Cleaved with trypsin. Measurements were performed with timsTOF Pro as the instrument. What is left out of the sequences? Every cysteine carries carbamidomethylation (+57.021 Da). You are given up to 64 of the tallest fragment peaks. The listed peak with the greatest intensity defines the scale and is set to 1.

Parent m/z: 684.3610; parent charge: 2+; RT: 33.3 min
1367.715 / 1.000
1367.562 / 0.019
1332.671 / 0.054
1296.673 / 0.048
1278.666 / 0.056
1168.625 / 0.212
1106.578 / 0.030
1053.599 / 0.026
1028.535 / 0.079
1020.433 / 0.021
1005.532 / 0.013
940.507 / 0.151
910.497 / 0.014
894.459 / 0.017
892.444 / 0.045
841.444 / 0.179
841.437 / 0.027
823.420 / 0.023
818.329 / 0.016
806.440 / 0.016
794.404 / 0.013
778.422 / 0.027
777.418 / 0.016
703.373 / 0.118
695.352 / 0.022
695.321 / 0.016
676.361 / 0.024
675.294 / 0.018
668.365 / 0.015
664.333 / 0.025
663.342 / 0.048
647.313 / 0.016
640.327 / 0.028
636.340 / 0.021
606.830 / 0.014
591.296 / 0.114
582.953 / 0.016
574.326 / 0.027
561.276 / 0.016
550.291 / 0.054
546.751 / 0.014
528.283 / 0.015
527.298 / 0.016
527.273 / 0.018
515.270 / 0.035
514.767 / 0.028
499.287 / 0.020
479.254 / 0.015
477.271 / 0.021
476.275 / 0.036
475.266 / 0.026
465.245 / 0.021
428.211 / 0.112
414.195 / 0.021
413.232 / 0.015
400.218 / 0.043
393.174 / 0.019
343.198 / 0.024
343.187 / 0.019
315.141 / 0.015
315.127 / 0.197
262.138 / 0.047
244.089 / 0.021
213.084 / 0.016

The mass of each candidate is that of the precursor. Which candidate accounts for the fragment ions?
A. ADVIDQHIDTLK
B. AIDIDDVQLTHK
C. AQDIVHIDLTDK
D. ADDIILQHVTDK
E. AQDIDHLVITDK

Selected: C, AQDIVHIDLTDK.

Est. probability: 99%
Assigned peaks:
y2: 262.138
b3: 315.127
a4: 400.218
b4: 428.211
internal-DIVH: 465.245
y4: 476.275
a5: 499.287
b5: 527.273
y9++: 527.298
y5: 591.296
a6: 636.340
y11-NH3++: 640.327
b6-NH3: 647.313
b6: 664.333
b7: 777.418
y7-H2O: 823.420
y7: 841.444
b8: 892.444
y8: 940.507
b9: 1005.532
y9: 1053.599
b10: 1106.578
y10: 1168.625
y11-H2O: 1278.666
y11: 1296.673
precursor: 1367.715